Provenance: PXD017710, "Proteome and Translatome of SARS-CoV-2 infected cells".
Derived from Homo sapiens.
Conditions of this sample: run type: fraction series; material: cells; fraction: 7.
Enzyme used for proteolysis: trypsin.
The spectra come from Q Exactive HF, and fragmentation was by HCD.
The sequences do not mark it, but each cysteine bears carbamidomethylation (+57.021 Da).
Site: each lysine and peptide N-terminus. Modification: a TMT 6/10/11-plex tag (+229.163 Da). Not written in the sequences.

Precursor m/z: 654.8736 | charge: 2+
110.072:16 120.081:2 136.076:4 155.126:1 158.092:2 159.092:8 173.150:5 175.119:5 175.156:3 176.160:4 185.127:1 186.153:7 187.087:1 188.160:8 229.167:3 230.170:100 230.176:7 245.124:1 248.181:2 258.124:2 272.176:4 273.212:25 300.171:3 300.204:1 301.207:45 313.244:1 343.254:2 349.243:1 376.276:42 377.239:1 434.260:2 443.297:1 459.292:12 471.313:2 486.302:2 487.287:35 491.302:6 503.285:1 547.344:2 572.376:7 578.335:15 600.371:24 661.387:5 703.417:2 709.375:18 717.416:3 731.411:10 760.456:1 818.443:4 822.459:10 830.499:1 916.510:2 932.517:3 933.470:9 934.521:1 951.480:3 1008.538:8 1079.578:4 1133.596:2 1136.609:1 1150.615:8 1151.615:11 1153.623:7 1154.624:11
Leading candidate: AWLMSDK
Probability correct: 0.99
PTMs: only the fixed ones | Formula: C54[13C]8H99N11[15N]2O15S | Calculated mass: 1307.7313 Da | Precursor error: +1.0 ppm | Backbone bonds with an ion: 6 of 6 | Observed mass: 1307.733 Da
Peak labels: immonium W = 159.092, tag ion = 230.170, int. WL-CO = 272.176, a1 = 273.212, int. WL = 300.171, b1 = 301.207, y1 = 376.276, a2 = 459.292, b2 = 487.287, y2 = 491.302, a3 = 572.376, y3 = 578.335, b3 = 600.371, a4 = 703.417, y4 = 709.375, b4 = 731.411, b5 = 818.443, y5 = 822.459, b6 = 933.470, y6 = 1008.538
Probable second peptide in the scan: FGLNVSSISR (2+, m/z 654.88): y1 = 175.119, b2 = 434.260, b3 = 547.344, b4 = 661.387, b5 = 760.456, y9 = 932.517, b7 = 934.521